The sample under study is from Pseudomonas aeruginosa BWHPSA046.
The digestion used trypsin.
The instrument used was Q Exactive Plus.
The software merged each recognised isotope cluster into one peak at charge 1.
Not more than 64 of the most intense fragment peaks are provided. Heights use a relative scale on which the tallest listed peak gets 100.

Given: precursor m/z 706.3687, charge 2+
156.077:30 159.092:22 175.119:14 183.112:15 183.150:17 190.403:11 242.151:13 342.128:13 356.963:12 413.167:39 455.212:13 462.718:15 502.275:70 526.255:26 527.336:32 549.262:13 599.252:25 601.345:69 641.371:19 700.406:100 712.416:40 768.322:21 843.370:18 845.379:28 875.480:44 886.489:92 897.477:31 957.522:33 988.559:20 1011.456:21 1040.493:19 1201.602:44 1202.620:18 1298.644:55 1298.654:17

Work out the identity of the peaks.
y1 175.119, y5 502.275, y6 601.345, y7 700.406, y8 886.489, y9 957.522, y11 1201.602, y12 1298.644, b4 455.212, b5 526.255, a2 183.150, PDE internal 342.128, PDEA internal 413.167, imm W 159.092

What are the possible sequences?
LPDEAWVVGNVGR - very strong